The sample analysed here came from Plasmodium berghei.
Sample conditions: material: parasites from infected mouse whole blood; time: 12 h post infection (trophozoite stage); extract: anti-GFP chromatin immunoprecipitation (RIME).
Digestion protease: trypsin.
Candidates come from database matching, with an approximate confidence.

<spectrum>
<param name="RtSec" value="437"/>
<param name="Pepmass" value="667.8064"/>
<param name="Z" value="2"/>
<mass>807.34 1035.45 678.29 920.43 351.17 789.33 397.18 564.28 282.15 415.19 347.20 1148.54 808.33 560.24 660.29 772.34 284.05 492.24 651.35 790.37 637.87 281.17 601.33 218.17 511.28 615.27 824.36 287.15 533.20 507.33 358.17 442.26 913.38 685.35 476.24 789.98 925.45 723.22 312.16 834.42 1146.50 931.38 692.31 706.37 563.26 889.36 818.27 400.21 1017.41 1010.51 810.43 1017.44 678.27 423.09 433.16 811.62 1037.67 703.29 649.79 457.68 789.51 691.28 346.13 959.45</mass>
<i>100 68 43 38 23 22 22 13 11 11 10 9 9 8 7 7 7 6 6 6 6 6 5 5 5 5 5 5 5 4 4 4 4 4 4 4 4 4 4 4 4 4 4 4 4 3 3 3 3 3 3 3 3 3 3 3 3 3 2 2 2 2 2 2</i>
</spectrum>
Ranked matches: {"EGLDIEDSEEAK": 0.99}
Mods: none; Formula: C54H87N13O26; Theoretical neutral mass: 1333.5885 Da; Mass error: +7.3 ppm; Backbone bonds with an ion: 8 of 11; Protein: Heat shock protein 90, putative (HSP90, A0A0Y9VY91); Measured neutral mass: 1333.598 Da
Fragment annotation: 346.13 = int SEE; 347.20 = y3; 397.18 = b4-H2O; 415.19 = b4; 476.24 = y4; 563.26 = y5; 660.29 = y6-H2O; 678.29 = y6; 772.34 = b7; 789.33 = y7-H2O; 807.34 = y7; 920.43 = y8; 1017.44 = y9-H2O; 1035.45 = y9; 1148.54 = y10